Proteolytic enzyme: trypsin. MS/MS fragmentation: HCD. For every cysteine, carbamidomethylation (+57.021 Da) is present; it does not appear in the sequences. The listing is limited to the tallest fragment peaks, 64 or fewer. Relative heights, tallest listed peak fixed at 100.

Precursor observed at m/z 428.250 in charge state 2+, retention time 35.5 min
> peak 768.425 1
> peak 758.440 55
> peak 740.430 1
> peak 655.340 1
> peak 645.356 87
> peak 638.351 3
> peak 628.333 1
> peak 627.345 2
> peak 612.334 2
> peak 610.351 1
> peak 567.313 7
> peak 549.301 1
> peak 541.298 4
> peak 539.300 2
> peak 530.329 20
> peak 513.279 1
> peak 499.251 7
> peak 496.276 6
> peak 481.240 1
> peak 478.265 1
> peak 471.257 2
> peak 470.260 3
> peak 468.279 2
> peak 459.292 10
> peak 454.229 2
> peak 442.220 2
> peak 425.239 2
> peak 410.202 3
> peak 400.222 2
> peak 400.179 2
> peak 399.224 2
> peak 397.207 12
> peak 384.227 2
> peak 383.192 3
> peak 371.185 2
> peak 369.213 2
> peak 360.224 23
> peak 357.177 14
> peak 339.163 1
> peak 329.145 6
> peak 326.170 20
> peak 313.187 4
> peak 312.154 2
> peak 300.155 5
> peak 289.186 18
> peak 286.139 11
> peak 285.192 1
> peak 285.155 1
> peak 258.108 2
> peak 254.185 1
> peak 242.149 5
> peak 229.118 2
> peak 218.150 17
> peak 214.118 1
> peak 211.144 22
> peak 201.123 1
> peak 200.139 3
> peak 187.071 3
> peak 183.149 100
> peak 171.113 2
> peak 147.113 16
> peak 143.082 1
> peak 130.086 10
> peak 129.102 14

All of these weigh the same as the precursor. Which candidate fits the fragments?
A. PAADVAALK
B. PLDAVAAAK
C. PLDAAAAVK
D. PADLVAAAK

Best fit: B
b and y ions that find a matching peak: 3 for A, 14 for B, 8 for C and 10 for D.

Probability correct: 99%
Fragment matches: 129.102 [y1-H2O], 130.086 [y1-NH3], 143.082 [internal AA], 147.113 [y1], 171.113 [internal AV], 183.149 [a2], 187.071 [internal DA], 200.139 [y2-H2O], 201.123 [y2-NH3], 211.144 [b2], 214.118 [internal AAA], 218.150 [y2], 229.118 [internal LD], 242.149 [internal AVA], 286.139 [internal DAV], 289.186 [y3], 300.155 [internal LDA], 313.187 [internal AVAA], 326.170 [b3], 357.177 [internal DAVA], 360.224 [y4], 369.213 [a4], 397.207 [b4], 399.224 [internal LDAV], 459.292 [y5], 468.279 [a5], 478.265 [b5-H2O], 496.276 [b5], 530.329 [y6], 549.301 [b6-H2O], 567.313 [b6], 610.351 [a7], 627.345 [y7-H2O], 628.333 [y7-NH3], 638.351 [b7], 645.356 [y7], 740.430 [y8-H2O], 758.440 [y8]